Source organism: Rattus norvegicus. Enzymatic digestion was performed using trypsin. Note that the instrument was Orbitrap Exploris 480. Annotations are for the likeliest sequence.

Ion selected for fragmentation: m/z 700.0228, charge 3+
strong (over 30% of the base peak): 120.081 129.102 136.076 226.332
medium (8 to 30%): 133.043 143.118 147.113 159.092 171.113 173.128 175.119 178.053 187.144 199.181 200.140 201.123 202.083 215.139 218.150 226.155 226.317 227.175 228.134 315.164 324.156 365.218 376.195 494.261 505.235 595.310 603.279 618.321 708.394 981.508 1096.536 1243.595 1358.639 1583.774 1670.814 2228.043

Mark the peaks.
147.11 (y1), 218.15 (y2), 365.22 (y3), 494.26 (y4), 595.31 (y5), 708.39 (y6), 981.51 (y8), 1096.54 (y9), 1243.60 (y10), 1358.64 (y11), 1583.77 (y13), 1670.81 (y14), 228.13 (b2), 315.16 (b3), 129.10 (y1-H2O), 201.12 (y2-NH3), 200.14 (a2), 603.28 (PKDFD internal), 120.08 (immonium F), 133.04 (immonium C(cam))

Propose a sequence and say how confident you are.
INSLSPKDFDC[Carbamidomethyl]IITEFAK
Confidence in the match: very high
Next best: none close

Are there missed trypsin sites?
Yes; the enzyme missed 1, after K7.

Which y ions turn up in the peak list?
y1, y2, y3, y4, y5, y6, y8, y9, y10, y11, y13 and y14.